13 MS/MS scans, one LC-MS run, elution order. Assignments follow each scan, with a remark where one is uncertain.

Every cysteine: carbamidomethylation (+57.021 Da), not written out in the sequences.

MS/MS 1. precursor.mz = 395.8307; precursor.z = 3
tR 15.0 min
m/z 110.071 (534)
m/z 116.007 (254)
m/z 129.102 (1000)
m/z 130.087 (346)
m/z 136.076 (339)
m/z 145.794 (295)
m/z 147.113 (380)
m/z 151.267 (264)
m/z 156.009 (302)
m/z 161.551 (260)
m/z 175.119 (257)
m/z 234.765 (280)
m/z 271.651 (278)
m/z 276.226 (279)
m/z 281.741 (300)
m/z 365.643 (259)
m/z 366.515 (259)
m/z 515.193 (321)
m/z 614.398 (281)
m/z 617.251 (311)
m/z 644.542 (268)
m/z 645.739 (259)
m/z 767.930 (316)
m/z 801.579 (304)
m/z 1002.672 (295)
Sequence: not identified

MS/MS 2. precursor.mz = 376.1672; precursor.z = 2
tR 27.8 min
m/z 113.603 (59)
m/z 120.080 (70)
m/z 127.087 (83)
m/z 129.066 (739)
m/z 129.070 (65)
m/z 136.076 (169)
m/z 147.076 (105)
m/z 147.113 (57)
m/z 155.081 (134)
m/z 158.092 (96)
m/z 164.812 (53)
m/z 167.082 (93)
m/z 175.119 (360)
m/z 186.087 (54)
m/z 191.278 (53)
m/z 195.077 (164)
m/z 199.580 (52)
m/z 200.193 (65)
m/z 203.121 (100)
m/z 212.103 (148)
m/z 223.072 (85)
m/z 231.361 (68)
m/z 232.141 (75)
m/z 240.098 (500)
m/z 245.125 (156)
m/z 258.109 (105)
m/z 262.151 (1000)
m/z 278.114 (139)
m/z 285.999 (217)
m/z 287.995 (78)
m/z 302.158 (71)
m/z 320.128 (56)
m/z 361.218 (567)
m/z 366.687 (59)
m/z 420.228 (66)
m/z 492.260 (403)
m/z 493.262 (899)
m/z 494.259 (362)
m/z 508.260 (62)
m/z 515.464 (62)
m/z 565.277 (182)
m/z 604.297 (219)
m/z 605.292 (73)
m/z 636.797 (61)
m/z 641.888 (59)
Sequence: unidentified

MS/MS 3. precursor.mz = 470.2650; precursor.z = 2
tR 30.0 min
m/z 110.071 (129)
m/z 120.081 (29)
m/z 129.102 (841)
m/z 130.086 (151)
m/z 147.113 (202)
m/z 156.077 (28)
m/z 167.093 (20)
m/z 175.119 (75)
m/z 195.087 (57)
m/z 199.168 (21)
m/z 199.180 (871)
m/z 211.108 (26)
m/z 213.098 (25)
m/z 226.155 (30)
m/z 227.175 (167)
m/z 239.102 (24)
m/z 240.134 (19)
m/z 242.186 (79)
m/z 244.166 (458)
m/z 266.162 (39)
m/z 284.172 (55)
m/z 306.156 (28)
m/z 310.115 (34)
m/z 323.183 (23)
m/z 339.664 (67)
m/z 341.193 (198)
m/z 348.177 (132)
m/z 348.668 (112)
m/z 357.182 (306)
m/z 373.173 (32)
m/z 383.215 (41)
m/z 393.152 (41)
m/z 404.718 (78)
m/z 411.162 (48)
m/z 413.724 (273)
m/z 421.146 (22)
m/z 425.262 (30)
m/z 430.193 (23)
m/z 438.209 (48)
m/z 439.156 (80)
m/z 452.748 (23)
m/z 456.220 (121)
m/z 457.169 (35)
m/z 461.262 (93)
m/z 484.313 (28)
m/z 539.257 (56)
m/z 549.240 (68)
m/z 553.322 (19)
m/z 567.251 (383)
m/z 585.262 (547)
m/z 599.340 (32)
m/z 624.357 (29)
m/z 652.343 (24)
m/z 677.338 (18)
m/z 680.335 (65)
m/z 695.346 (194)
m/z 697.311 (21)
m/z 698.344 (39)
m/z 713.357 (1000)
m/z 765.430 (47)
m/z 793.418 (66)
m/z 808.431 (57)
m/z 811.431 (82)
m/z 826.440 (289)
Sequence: LLEDKGHK
Posterior probability: 0.45
Other contenders: LLEKDGHK (0.30)
Peak assignments (first sequence):
- 147.113: y1
- 284.172: y2
- 341.193: y3
- 713.357: y6
- 357.182: y6 2+
- 826.440: y7
- 413.724: y7 2+
- 227.175: b2
- 599.340: b5
- 793.418: b7
- 129.102: y1-H2O
- 130.086: y1-NH3
- 266.162: y2-H2O
- 323.183: y3-H2O
- 695.346: y6-H2O
- 348.177: y6-H2O 2+
- 348.668: y6-NH3 2+
- 808.431: y7-H2O
- 404.718: y7-H2O 2+
- 199.180: a2
- 765.430: a7
- 461.262: p-H2O 2+
- 167.093: internal GH-CO
- 195.087: internal GH
- 373.173: internal EDK
- 430.193: internal EDKG
- 438.209: internal DKGH
- 110.071: imm H

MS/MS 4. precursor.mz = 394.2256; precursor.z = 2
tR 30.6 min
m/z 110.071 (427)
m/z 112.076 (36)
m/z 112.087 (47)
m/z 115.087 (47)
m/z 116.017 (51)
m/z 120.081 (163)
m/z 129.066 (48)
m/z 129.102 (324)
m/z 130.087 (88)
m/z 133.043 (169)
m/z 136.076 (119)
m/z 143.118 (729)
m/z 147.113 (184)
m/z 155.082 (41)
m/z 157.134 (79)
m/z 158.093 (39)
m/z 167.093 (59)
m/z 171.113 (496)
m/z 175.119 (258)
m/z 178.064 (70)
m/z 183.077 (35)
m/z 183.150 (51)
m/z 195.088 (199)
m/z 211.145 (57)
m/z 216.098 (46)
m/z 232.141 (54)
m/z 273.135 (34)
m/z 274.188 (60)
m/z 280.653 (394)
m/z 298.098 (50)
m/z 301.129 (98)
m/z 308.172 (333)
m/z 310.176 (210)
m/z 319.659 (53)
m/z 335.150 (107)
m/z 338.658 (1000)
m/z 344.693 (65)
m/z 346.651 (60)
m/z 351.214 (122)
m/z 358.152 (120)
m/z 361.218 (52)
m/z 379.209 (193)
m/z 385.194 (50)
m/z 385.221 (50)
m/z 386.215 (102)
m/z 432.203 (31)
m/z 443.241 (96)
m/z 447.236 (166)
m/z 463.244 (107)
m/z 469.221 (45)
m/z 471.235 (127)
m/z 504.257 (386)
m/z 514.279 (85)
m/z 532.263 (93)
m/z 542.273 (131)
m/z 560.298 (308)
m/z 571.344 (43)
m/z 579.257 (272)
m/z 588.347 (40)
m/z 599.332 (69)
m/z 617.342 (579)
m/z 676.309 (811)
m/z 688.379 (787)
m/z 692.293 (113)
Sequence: VALGHYK
Posterior probability: 0.95
Other contenders: -
Peak assignments:
- 147.113: y1
- 310.176: y2
- 447.236: y3
- 504.257: y4
- 617.342: y5
- 688.379: y6
- 344.693: y6 2+
- 171.113: b2
- 129.102: y1-H2O
- 130.087: y1-NH3
- 143.118: a2
- 385.221: p-H2O 2+
- 308.172: internal LGH
- 358.152: internal GHY
- 379.209: internal ALGH
- 471.235: internal LGHY
- 110.071: imm H
- 136.076: imm Y

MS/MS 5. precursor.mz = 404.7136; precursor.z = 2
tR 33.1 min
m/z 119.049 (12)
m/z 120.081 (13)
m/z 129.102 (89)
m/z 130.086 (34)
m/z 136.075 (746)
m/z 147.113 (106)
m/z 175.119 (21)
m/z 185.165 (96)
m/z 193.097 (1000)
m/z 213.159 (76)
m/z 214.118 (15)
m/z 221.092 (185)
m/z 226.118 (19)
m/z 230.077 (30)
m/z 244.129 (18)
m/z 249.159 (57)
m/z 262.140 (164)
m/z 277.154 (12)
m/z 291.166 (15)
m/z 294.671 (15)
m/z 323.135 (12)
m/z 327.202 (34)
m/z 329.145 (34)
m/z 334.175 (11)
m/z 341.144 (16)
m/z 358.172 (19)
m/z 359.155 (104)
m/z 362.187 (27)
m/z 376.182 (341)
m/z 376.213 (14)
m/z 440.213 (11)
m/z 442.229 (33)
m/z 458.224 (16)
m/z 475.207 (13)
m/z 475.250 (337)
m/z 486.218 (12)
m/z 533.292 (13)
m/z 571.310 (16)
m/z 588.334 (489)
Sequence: GYLVNDK
Posterior probability: 0.80
Other contenders: -
Peak assignments:
- 147.113: y1
- 262.140: y2
- 376.182: y3
- 475.250: y4
- 588.334: y5
- 294.671: y5 2+
- 221.092: b2
- 334.175: b3
- 129.102: y1-H2O
- 130.086: y1-NH3
- 244.129: y2-H2O
- 358.172: y3-H2O
- 359.155: y3-NH3
- 458.224: y4-NH3
- 571.310: y5-NH3
- 193.097: a2
- 185.165: internal LV-CO
- 213.159: internal LV
- 214.118: internal VN
- 230.077: internal ND
- 249.159: internal YL-CO
- 277.154: internal YL
- 327.202: internal LVN
- 329.145: internal VND
- 442.229: internal LVND
- 136.075: imm Y

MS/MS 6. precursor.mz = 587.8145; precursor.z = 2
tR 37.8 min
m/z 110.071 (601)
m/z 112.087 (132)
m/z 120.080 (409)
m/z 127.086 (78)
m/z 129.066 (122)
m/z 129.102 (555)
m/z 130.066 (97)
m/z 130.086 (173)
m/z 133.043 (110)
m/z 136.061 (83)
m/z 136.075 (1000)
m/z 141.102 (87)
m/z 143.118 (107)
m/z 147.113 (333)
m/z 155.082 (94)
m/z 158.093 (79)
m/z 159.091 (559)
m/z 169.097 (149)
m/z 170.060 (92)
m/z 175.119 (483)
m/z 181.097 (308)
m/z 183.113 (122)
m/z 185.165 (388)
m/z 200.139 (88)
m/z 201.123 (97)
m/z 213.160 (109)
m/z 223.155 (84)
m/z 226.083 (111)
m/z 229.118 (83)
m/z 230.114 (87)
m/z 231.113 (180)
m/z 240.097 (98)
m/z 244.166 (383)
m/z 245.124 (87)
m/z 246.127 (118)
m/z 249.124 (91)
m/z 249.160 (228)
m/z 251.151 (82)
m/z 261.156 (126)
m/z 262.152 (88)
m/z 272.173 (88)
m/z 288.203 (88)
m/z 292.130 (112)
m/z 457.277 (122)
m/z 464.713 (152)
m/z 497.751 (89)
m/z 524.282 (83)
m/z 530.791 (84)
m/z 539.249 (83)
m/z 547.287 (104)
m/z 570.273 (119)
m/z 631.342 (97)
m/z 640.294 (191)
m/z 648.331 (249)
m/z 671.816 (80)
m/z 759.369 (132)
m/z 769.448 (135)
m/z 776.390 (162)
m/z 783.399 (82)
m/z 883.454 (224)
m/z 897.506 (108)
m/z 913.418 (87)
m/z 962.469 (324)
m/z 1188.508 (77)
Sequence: LVWQTNTANK
Posterior probability: 0.95
Other contenders: -
Peak assignments:
- 147.113: y1
- 261.156: y2
- 547.287: y5
- 648.331: y6
- 776.390: y7
- 962.469: y8
- 213.160: b2
- 129.102: y1-H2O
- 130.086: y1-NH3
- 759.369: y7-NH3
- 185.165: a2
- 159.091: imm W

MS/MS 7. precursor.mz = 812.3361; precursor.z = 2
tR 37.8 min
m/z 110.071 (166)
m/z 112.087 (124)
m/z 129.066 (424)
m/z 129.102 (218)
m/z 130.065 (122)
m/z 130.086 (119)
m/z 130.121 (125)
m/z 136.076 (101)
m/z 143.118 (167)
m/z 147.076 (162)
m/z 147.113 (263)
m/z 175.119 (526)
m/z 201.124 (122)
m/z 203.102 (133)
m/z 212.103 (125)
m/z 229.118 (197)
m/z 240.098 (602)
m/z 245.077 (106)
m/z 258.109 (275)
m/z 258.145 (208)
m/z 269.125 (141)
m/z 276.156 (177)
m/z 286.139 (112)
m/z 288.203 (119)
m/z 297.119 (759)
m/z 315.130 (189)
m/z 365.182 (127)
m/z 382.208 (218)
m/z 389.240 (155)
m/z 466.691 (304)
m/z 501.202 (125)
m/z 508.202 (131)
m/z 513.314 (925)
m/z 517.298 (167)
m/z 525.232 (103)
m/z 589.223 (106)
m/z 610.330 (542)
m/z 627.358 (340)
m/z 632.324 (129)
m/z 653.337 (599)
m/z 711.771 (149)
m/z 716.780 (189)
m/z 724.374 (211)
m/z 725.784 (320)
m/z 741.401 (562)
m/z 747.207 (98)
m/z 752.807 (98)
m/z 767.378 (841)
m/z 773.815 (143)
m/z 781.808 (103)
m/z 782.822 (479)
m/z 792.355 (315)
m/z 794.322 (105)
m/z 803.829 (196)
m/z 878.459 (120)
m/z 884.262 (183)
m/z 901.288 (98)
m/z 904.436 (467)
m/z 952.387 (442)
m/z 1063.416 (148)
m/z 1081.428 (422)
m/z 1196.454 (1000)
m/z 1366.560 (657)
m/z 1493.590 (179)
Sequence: no confident match

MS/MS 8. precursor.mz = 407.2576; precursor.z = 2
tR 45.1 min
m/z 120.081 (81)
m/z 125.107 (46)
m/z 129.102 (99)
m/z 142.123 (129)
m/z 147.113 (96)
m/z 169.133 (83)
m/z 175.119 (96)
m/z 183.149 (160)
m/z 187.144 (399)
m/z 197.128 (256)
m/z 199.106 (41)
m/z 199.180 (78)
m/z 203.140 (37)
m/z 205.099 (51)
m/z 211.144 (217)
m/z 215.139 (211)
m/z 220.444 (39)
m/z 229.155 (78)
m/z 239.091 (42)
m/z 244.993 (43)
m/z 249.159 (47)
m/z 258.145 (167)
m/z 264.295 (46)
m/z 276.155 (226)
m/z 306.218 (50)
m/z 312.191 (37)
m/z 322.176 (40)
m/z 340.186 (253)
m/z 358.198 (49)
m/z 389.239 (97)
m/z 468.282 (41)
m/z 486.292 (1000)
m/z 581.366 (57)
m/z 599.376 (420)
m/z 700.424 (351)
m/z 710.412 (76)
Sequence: LTLPLEK
Posterior probability: 0.95
Other contenders: -
Peak assignments:
- 147.113: y1
- 276.155: y2
- 389.239: y3
- 486.292: y4
- 599.376: y5
- 700.424: y6
- 215.139: b2
- 129.102: y1-H2O
- 258.145: y2-H2O
- 468.282: y4-H2O
- 581.366: y5-H2O
- 197.128: b2-H2O
- 187.144: a2
- 183.149: internal LP-CO
- 211.144: internal LP
- 312.191: internal TLP
- 322.176: internal PLE-H2O
- 340.186: internal PLE

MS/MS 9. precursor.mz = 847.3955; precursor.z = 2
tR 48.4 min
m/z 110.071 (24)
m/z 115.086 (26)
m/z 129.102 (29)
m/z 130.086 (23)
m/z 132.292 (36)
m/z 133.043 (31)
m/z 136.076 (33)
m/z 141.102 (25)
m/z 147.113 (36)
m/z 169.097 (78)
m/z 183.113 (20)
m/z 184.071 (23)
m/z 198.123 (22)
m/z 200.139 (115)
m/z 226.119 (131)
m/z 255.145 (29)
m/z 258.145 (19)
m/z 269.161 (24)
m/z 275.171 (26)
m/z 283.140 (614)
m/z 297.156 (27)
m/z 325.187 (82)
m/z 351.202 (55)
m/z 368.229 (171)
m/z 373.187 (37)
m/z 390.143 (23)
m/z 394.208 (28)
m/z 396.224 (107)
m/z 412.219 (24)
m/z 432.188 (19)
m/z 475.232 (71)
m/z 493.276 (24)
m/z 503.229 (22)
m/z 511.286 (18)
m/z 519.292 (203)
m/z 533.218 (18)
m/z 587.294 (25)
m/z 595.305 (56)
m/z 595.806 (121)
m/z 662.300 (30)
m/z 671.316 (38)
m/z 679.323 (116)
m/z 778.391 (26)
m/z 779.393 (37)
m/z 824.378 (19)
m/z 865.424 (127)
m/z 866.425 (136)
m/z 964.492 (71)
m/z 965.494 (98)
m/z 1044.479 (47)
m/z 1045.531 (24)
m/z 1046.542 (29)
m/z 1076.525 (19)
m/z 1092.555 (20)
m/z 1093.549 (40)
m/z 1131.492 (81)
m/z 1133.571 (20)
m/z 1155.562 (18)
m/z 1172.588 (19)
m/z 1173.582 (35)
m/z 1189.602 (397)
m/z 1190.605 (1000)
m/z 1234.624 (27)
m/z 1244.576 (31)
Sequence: YGTGAISGYFSNDDVK
Posterior probability: 0.75
Other contenders: -
Peak assignments:
- 147.113: y1
- 824.378: y7
- 1131.492: y10
- 1244.576: y11
- 129.102: y1-H2O
- 130.086: y1-NH3
- 432.188: b5-H2O
- 136.076: imm Y

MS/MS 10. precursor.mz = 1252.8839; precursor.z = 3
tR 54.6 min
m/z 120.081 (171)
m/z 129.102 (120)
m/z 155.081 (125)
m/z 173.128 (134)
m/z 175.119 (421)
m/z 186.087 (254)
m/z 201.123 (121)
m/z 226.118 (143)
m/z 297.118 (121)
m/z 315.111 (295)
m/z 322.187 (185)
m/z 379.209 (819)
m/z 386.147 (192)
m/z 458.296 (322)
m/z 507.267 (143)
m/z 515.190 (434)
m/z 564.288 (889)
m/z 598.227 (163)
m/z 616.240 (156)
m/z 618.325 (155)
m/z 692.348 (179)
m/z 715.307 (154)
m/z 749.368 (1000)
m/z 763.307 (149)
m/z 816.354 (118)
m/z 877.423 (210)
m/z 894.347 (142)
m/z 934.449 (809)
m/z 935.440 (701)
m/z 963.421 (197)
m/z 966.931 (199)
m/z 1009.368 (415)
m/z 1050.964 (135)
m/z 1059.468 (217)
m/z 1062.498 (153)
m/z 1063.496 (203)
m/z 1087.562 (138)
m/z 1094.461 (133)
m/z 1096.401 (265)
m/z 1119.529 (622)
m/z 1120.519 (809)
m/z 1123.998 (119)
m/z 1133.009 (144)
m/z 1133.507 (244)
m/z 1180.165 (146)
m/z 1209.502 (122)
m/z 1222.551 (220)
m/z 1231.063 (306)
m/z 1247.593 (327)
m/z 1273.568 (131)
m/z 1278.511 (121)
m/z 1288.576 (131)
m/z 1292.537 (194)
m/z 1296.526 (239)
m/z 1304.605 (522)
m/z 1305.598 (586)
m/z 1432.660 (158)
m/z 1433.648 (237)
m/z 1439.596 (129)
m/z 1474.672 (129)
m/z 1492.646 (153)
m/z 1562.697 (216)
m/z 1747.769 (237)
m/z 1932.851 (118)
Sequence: no peptide assigned
Seems to contain ions of: VTPGCAETFMDSPVFGQGQGQEQGQGQGQGQGQGFR (3+, m/z 1252.56): y1 175.119, b2 201.123, y2 322.187, y3 379.209, y4 507.267, y5 564.288, y6 692.348, b7 715.307, y7 749.368, b8 816.354, y8 877.423, y9 934.449, b9 963.421, b10 1094.461, y11 1119.529, y12 1247.593, b12 1296.526, y13 1304.605, y14 1432.660, b14 1492.646

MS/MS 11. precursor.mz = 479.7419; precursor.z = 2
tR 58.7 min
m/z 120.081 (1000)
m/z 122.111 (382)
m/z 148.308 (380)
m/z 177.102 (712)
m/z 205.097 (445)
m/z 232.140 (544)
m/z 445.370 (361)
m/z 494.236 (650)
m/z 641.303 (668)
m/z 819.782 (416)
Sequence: GFLFFDGR
Posterior probability: 0.95
Other contenders: -
Peak assignments:
- 232.140: y2
- 494.236: y4
- 641.303: y5
- 205.097: b2
- 177.102: a2
- 120.081: imm F

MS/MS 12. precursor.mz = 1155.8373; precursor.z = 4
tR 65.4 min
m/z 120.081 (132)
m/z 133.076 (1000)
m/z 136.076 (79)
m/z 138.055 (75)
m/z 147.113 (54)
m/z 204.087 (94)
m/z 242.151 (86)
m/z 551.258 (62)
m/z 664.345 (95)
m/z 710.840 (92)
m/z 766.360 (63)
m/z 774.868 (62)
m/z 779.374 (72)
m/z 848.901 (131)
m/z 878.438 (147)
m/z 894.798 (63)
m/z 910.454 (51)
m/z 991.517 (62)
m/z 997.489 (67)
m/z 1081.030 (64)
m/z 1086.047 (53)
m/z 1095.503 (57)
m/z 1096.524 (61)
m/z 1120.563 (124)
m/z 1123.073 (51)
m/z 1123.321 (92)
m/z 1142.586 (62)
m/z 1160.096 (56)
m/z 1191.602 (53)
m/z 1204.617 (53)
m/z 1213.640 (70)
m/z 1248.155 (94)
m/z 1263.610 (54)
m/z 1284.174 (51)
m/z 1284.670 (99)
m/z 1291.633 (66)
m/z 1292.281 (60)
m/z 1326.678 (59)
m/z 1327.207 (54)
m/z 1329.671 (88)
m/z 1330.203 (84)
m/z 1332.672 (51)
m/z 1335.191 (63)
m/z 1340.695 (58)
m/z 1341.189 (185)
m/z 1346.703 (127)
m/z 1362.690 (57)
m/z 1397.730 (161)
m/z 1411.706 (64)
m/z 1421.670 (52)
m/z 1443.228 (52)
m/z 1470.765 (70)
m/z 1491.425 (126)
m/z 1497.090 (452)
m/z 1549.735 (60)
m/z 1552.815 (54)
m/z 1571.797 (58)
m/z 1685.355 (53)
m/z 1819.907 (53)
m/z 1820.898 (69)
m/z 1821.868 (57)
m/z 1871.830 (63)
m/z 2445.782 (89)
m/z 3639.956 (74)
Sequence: no reliable match

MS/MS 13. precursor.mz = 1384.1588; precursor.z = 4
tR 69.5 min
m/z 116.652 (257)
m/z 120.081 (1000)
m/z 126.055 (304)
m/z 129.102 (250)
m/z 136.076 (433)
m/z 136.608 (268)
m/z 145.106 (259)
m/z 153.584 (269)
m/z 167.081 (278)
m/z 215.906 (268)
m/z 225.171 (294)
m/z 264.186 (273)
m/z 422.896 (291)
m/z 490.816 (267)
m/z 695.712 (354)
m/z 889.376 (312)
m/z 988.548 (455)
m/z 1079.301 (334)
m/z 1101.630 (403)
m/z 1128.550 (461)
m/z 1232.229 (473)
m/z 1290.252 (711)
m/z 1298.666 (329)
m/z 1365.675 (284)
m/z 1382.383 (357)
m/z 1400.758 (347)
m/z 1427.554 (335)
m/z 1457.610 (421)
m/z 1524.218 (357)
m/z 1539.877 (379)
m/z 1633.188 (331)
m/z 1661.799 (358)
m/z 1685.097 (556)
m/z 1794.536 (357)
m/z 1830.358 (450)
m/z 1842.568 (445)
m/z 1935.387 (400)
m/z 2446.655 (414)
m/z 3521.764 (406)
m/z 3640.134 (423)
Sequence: unknown

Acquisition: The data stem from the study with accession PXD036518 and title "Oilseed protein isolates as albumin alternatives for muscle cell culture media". The sample: organism: Brassica napus; material: rapeseed protein isolate; extract: alkaline extraction, acid precipitation, soluble at pH 7.2, ultrafiltration 3 kDa. Digestion: trypsin. The fragmentation method was HCD, and the measurements were made on Orbitrap Exploris 480.